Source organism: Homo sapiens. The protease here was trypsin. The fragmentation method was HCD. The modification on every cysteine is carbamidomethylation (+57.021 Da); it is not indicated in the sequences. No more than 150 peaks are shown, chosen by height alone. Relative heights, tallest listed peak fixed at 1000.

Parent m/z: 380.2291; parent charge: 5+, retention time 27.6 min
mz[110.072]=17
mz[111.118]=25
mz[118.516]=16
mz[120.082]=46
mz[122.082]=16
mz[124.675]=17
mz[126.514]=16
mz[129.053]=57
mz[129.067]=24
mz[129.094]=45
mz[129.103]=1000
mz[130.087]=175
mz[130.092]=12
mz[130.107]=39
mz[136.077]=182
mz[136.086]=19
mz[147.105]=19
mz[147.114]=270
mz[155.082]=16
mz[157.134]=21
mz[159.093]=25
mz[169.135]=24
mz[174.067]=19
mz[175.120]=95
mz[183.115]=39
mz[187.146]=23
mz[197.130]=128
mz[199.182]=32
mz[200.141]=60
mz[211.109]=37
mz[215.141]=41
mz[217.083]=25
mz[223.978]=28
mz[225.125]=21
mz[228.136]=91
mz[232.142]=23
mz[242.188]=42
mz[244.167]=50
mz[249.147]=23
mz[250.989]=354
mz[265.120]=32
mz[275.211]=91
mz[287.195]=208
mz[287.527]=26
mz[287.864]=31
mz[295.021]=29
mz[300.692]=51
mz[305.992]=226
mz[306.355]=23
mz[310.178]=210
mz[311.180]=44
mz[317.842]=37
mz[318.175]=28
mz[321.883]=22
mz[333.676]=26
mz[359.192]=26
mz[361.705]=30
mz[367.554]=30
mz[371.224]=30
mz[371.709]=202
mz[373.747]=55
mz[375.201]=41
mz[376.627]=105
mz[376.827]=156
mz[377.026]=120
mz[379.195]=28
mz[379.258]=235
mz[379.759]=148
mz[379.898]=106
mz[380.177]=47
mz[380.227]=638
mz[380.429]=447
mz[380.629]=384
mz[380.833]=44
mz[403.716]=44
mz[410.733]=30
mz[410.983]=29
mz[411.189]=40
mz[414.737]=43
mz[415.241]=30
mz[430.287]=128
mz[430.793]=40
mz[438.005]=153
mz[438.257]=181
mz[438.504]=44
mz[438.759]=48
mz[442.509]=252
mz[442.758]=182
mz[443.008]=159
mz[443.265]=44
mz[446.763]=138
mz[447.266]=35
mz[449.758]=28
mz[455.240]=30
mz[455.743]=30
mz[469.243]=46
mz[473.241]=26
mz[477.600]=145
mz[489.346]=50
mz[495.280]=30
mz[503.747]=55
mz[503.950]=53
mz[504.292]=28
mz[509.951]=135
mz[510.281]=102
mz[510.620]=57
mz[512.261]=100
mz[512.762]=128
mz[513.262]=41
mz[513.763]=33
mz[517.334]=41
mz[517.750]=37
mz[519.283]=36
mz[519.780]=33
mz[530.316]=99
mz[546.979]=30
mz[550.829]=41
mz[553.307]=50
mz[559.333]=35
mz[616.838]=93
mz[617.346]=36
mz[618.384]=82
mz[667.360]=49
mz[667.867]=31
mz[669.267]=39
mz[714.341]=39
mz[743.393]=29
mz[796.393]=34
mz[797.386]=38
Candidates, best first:
- LKKPPTDEELKETIKK - 0.99
PTMs: none | Calculated mass: 1896.0932 Da | Cleavages seen: 13 of 15 | Taxon: Homo sapiens | Measured neutral mass: 1896.109 Da
Ion assignments: 129.103 is y1-H2O, 130.087 is y1-NH3, 130.107 is y1-H2O M+1, 147.114 is y1, 242.188 is b2, 275.211 is y2, 287.195 is y7³⁺, 287.527 is y7³⁺ M+1, 300.692 is y5-H2O²⁺, 373.747 is y6²⁺, 376.627 is precursor-H2O⁵⁺, 376.827 is precursor-NH3⁵⁺, 377.026 is precursor-NH3⁵⁺ M+1, 380.227 is precursor⁵⁺, 380.429 is precursor⁵⁺ M+1, 380.629 is precursor⁵⁺ M+2, 380.833 is precursor⁵⁺ M+3, 411.189 is int(PPTD), 430.287 is y7²⁺, 430.793 is y7²⁺ M+1, 477.600 is y12³⁺, 489.346 is y4, 503.950 is b13³⁺, 509.951 is y13³⁺, 510.281 is y13³⁺ M+1, 510.620 is y13³⁺ M+2, 559.333 is y9²⁺, 616.838 is y10²⁺, 618.384 is y5, 667.360 is y11²⁺, 667.867 is y11²⁺ M+1